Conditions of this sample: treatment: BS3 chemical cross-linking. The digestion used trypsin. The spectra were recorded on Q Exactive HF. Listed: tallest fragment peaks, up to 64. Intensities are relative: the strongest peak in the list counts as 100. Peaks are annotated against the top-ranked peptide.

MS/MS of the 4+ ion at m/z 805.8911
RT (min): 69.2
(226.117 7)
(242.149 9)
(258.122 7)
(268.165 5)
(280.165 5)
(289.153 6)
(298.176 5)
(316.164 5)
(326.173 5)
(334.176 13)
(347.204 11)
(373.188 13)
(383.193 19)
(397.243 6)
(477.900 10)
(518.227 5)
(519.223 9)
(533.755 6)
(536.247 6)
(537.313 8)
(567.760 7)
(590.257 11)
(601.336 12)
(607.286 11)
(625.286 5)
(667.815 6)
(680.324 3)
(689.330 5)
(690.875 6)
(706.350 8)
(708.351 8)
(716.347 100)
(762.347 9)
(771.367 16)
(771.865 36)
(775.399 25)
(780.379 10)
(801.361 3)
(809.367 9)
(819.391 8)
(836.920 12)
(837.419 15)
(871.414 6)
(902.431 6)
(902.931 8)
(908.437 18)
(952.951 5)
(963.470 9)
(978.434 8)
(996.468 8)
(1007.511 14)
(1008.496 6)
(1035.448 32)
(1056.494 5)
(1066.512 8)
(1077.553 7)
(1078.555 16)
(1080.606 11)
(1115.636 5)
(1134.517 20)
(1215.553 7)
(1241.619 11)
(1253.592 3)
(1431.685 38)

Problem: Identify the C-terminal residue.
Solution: R, arginine.

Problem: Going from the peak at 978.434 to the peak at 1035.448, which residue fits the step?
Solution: Gap: 57.014 | Match: glycine (G) | Residue mass: 57.021

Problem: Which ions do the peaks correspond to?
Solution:
m/z 347.204: y3
m/z 625.286: y5
m/z 762.347: y6
m/z 978.434: y8
m/z 1035.448: y9
m/z 518.227: y9²⁺
m/z 1134.517: y10
m/z 567.760: y10²⁺
m/z 667.815: y12²⁺
m/z 1431.685: y13
m/z 716.347: y13²⁺
m/z 477.900: y13³⁺
m/z 780.379: y14²⁺
m/z 836.920: y15²⁺
m/z 902.431: y16²⁺
m/z 952.951: y17²⁺
m/z 996.468: y18²⁺
m/z 334.176: b3
m/z 601.336: b6
m/z 607.286: y5-H2O
m/z 771.367: y14-H2O²⁺
m/z 771.865: y14-NH3²⁺
m/z 316.164: b3-H2O
m/z 226.117: int QP
m/z 242.149: int LQ
m/z 268.165: int PAV
m/z 280.165: int PSI-H2O
m/z 298.176: int PSI
m/z 326.173: int DPL
m/z 373.188: int MLQ
m/z 383.193: int PAVD
m/z 397.243: int PSIV
m/z 837.419: y15²⁺ M+1
m/z 902.931: y16²⁺ M+1

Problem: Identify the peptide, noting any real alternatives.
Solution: GIYPAVDPLDSTSTMLQPSIVGSEHYDTAR
Conf.: 0.99

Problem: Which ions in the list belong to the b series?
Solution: b3 and b6.

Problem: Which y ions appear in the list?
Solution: y3, y5, y6, y8, y9, y10, y12, y13, y14, y15, y16, y17 and y18.